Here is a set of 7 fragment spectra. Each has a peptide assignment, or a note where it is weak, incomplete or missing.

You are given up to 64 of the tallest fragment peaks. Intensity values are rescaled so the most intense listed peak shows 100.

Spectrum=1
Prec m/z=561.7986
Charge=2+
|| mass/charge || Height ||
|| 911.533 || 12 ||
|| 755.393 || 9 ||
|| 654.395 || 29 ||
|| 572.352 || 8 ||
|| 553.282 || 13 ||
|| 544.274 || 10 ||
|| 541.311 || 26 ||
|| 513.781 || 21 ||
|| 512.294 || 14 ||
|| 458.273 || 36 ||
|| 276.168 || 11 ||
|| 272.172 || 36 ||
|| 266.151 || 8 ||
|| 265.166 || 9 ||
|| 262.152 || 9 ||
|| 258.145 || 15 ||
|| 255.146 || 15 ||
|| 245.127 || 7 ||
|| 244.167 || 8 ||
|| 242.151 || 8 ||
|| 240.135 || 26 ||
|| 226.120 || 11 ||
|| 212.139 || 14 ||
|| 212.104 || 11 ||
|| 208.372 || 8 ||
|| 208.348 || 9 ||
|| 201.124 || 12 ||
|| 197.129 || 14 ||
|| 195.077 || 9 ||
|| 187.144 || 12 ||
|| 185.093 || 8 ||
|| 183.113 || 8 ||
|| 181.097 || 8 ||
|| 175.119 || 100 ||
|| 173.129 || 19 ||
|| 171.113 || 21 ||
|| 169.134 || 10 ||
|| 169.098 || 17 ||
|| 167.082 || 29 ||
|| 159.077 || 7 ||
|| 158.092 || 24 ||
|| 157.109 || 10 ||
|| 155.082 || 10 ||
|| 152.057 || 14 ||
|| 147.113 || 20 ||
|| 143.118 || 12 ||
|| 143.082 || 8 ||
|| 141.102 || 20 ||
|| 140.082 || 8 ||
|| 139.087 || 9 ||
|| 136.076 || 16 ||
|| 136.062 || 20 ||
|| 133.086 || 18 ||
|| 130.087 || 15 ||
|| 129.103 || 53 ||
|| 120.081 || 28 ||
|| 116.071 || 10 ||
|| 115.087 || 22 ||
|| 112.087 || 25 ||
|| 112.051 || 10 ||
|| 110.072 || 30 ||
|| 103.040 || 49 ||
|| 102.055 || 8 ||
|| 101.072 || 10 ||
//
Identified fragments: 175.119: y1; 262.152: y2; 512.294: y4; 169.098: b2; 226.120: b3; 157.109: y1-H2O; 158.092: y1-NH3; 245.127: y2-NH3; 141.102: a2; 101.072: imm Q; 110.072: imm H; 112.087: imm R-NH3
Putative peptide: PAGSQAVIHSR (likely)

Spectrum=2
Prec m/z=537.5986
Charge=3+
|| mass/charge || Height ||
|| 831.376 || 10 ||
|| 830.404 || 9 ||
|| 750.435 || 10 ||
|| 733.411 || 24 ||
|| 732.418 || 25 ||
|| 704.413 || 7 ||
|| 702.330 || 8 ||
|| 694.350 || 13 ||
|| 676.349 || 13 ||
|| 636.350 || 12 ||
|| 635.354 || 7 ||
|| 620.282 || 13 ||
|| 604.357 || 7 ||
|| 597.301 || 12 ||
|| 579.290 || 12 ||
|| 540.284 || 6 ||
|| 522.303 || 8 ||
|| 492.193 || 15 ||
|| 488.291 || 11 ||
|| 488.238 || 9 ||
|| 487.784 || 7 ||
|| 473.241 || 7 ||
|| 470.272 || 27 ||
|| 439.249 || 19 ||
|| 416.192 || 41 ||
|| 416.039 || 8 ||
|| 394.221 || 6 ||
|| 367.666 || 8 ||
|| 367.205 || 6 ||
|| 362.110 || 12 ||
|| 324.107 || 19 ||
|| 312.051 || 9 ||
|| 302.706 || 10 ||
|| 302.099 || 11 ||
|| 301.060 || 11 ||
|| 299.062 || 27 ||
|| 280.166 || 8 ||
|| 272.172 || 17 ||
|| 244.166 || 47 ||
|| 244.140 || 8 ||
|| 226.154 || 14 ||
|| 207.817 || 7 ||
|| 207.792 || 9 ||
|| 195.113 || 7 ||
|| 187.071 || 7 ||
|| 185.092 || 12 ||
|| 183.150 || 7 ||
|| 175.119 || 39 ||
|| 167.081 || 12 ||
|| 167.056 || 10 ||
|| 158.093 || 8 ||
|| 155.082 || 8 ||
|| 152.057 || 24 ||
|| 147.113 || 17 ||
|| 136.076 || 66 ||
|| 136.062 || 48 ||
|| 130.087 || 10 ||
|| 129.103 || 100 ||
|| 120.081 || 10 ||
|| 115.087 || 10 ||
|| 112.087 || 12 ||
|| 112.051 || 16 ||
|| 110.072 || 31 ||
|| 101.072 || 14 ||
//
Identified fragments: 831.376: y8; 226.154: b2; 439.249: b8 2+; 620.282: b11-NH3 2+
Putative peptide: KPEEPKAPT(+79.97)PTPAPA (unlikely) or TGTGTGTGTRAGMMRR (unlikely) or KPEEPKAPTPT(+79.97)PAPA (unlikely)

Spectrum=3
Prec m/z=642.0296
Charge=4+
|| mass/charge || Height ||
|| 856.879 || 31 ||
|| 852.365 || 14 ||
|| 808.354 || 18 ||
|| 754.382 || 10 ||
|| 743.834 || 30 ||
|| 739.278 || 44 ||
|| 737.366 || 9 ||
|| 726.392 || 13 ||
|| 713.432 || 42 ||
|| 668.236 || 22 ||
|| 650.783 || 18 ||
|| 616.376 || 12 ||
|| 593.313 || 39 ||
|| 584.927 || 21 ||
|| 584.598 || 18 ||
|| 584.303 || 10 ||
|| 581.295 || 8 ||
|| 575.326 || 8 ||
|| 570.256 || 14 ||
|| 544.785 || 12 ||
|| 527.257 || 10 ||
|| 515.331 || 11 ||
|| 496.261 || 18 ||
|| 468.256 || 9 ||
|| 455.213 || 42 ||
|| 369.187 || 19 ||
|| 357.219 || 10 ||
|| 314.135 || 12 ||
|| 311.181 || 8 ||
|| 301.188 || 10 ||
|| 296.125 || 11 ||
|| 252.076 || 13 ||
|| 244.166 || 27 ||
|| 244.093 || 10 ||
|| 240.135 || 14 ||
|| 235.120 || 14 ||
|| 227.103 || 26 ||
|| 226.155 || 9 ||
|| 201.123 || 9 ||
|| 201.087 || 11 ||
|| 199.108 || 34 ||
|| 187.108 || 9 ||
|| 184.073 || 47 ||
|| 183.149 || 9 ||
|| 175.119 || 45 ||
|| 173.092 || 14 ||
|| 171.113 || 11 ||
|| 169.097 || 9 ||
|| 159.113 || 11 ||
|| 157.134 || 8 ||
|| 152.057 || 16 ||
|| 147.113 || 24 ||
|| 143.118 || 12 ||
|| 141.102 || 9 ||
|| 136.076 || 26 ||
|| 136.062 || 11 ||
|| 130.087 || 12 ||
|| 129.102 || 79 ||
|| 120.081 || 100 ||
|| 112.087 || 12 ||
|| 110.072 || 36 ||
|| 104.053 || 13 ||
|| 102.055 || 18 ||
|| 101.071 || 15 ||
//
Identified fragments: 175.119: y1; 737.366: y5; 369.187: y5 2+; 455.213: y7 2+; 650.783: y10 2+; 743.834: y12 2+; 808.354: y13 2+; 856.879: y14 2+; 668.236: b6; 739.278: b7; 852.365: b8; 754.382: b8-H3PO4; 244.093: int(DGA); 296.125: int(PES-H2O); 314.135: int(PES); 102.055: imm E; 112.087: imm R-NH3; 120.081: imm F; 136.076: imm Y
Putative peptide: TRS(+79.97)DGAALPESVFEDGDENYRR selected as M+1 (possible) or T(+79.97)RSDGAALPESVFEDGDENYRR selected as M+1 (possible)
Too few site-determining ions to place the modification firmly.
Taxon: Neurospora crassa

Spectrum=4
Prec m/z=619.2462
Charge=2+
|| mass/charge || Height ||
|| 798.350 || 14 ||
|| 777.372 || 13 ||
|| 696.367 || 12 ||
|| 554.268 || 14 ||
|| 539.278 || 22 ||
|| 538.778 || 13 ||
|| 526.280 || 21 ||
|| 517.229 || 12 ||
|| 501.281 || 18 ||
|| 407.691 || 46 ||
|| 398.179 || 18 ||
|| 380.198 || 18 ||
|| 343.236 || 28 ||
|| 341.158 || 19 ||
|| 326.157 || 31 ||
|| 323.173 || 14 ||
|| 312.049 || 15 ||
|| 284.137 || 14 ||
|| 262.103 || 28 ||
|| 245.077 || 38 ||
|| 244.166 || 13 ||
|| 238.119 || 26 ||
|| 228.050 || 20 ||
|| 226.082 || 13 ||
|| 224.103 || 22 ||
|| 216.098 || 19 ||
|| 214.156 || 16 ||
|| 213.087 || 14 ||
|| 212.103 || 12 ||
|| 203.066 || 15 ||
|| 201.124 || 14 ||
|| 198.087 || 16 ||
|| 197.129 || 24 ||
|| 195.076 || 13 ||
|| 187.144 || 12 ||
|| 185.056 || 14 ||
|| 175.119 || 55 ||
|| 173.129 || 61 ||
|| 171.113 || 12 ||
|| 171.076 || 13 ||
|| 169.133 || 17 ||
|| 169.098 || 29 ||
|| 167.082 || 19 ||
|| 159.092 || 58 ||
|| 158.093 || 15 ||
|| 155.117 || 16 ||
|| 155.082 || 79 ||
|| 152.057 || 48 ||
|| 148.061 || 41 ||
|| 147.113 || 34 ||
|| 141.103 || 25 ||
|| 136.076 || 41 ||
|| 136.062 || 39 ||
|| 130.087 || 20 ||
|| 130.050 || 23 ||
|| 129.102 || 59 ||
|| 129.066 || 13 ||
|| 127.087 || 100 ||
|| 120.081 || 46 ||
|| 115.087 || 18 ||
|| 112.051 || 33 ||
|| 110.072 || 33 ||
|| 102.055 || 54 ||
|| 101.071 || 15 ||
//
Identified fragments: 148.061: y1; 262.103: y2; 517.229: y5; 155.082: b2; 341.158: b3; 398.179: b4; 554.268: b6; 130.050: y1-H2O; 245.077: y2-NH3; 777.372: b9-H3PO4; 127.087: a2; 526.280: a6; 102.055: imm E; 159.092: imm W
Putative peptide: GPWGGVS(+79.97)PGTNE (confident)
Taxon: Neurospora crassa

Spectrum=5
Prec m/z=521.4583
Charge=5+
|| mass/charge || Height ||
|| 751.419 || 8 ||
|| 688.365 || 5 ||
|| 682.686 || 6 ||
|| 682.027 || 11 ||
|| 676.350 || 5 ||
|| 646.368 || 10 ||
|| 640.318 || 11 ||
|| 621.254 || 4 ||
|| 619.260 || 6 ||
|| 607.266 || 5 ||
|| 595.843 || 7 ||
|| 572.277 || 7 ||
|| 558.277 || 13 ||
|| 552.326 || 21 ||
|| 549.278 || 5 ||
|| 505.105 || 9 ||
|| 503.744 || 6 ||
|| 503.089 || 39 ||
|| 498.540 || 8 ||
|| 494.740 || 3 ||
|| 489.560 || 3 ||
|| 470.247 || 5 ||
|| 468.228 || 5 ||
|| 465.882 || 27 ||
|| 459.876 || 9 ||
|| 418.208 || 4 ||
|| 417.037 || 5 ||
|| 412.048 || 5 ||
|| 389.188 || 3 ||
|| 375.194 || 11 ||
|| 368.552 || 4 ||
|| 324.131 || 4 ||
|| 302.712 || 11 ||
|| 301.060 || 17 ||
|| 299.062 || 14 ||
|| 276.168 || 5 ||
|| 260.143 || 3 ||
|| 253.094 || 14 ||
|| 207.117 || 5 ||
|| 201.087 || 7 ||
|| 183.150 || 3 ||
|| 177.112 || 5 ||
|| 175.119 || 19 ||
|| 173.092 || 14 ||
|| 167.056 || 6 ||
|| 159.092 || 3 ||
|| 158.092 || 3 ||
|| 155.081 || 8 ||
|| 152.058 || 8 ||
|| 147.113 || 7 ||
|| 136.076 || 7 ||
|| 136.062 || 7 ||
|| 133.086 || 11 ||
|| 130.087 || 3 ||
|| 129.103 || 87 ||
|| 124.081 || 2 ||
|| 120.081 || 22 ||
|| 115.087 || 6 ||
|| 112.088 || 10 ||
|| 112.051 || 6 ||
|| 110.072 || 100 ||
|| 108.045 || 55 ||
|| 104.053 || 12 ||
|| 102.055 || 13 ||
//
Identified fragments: 175.119: y1; 276.168: y2; 207.117: y3 2+; 470.247: y4; 751.419: y7; 552.326: y10 2+; 368.552: y10 3+; 595.843: y11 2+; 646.368: y12 2+; 260.143: b2; 158.092: y1-NH3; 640.318: b6-H2O; 102.055: imm E; 104.053: imm M; 110.072: imm H; 112.088: imm R-NH3
Putative peptide: MKAEPTERS(+79.97)AETSPVRPALGHTR selected as M+2 (possible) or MKAEPT(+79.97)ERSAETSPVRPALGHTR selected as M+2 (possible)
Too few site-determining ions to place the modification firmly.
Taxon: Neurospora crassa

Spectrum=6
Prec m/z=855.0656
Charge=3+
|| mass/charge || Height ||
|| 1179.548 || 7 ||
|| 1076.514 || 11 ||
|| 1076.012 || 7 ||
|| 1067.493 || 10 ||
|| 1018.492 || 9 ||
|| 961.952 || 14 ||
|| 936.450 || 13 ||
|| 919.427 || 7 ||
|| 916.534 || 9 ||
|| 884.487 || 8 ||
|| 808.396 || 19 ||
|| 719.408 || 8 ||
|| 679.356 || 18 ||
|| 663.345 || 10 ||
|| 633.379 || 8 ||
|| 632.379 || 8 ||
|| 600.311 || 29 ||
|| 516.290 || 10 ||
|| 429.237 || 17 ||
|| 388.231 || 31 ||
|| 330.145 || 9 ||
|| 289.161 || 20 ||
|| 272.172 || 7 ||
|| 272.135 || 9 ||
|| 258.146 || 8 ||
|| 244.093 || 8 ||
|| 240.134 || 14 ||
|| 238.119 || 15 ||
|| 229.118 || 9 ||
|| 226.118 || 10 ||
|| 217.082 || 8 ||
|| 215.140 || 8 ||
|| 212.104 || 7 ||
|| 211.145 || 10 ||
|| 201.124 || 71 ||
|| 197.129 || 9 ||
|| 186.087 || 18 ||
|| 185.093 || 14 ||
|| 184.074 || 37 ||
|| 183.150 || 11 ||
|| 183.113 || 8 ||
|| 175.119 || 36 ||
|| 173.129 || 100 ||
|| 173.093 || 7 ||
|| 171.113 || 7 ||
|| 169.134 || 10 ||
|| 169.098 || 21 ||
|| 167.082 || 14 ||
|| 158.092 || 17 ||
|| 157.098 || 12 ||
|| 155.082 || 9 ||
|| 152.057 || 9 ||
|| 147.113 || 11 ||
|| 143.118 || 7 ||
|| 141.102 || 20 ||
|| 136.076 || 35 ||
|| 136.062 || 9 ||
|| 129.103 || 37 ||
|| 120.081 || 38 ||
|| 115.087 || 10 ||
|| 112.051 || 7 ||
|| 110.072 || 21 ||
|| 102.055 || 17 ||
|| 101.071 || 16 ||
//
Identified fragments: 175.119: y1; 289.161: y2; 388.231: y3; 600.311: y5; 1067.493: y21 2+; 201.124: b2; 429.237: b4; 884.487: b8; 158.092: y1-NH3; 272.135: y2-NH3; 961.952: y20-H3PO4 2+; 1018.492: y21-H3PO4 2+; 1076.012: y22-H3PO4 2+; 183.113: b2-H2O; 173.129: a2; 226.118: int(AGP); 102.055: imm E; 1076.514: y22-H3PO4 2+ isotope
Putative peptide: SLLDIGERPGPSAGPSSSSS(+79.97)PDVNR selected as M+1 (unlikely) or SLLDIGERPGPSAGPSSS(+79.97)SSPDVNR selected as M+1 (unlikely) or SLLDIGERPGPSAGPSSSS(+79.97)SPDVNR selected as M+1 (unlikely) or SLLDIGERPGPS(+79.97)AGPSSSSSPDVNR selected as M+1 (unlikely)
Too few site-determining ions to place the modification firmly.

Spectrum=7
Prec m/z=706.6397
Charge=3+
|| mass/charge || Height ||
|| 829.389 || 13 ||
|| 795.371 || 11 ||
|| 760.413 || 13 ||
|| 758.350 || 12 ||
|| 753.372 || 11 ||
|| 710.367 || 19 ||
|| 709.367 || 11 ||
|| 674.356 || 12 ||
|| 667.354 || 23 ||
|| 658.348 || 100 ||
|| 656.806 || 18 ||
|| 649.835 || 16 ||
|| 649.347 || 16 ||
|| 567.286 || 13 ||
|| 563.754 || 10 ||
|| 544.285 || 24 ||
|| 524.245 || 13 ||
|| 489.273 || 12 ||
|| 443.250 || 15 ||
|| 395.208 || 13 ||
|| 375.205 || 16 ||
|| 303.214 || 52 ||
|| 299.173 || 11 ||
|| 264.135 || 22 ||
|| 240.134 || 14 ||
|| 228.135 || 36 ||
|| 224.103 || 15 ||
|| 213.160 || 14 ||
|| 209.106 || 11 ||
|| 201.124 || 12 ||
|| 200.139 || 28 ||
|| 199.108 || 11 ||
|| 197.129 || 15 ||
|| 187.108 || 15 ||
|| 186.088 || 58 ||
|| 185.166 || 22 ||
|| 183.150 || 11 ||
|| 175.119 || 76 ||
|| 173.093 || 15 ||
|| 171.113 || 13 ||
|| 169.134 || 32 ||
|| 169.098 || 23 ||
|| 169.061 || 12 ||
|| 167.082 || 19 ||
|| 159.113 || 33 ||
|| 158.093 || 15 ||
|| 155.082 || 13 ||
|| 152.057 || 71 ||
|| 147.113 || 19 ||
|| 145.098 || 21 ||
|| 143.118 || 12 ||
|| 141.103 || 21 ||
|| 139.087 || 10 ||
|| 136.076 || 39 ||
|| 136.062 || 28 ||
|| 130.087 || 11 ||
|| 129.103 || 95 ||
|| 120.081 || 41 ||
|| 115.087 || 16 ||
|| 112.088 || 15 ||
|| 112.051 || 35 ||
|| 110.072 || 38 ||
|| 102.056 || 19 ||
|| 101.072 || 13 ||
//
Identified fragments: 175.119: y1; 395.208: y3; 524.245: y4; 758.350: y6; 829.389: y7; 186.088: b2; 299.173: b3; 169.061: b2-NH3; 158.093: a2; 102.056: imm E; 112.088: imm R-NH3; 120.081: imm F; 136.076: imm Y
Putative peptide: ANLPPSPPMS(+79.97)SEASFEGYR selected as M+1 (likely)

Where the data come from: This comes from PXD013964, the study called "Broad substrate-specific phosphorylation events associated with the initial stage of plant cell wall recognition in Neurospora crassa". The sample was taken from Neurospora crassa. enzyme=trypsin. Acquired on Q Exactive.